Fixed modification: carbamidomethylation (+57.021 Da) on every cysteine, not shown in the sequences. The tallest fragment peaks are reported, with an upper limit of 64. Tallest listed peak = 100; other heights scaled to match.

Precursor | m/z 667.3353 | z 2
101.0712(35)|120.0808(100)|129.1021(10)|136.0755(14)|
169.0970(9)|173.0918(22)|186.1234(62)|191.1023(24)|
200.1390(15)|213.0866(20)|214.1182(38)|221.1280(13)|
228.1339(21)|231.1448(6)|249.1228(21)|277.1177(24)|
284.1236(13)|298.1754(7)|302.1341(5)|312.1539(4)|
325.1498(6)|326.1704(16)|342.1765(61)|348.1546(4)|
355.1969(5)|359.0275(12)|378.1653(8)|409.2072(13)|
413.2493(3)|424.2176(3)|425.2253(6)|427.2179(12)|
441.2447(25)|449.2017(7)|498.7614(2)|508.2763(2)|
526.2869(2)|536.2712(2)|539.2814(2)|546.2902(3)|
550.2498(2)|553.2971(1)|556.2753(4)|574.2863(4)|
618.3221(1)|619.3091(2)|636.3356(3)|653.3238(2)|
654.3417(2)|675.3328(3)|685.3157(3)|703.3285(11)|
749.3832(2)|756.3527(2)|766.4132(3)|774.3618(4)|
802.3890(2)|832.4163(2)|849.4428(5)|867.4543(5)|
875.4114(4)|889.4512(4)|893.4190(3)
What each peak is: y2 at 191.1023, y8 at 893.4190, b2 at 214.1182, b3 at 342.1765, b4 at 441.2447, b6 at 653.3238, b7 at 766.4132, b8 at 867.4543, y2-H2O at 173.0918, y3-H2O at 302.1341, y4-H2O at 449.2017, y5-H2O at 550.2498, y8-H2O at 875.4114, b3-NH3 at 325.1498, b4-NH3 at 424.2176, b7-NH3 at 749.3832, b8-H2O at 849.4428, a2 at 186.1234, a4 at 413.2493, int(VQ-CO) at 200.1390, int(PD) at 213.0866, int(TF-CO) at 221.1280, int(VQ) at 228.1339, int(TF) at 249.1228, int(FE) at 277.1177, int(VPD) at 312.1539, int(PDI) at 326.1704, int(FEA) at 348.1546, int(TFE) at 378.1653, int(PDIT) at 427.2179, int(PDITF) at 574.2863, int(PDITFE) at 703.3285, Imm-Q at 101.0712, Imm-F at 120.0808
Sequence: NVQVPDITFEAT (prob. 99%)
Explained intensity: 81%; Termini: one end was not made by the enzyme; Residues whose order the peaks leave open: N1-V2, P5-D6, F9-E10, A11-T12

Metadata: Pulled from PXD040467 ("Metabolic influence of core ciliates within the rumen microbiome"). The specimen is from Bos taurus. Experimental condition: material: rumen fluid; extract: SDS lysate, in-gel tryptic digest. Digest: trypsin. Instrument | Q Exactive HF.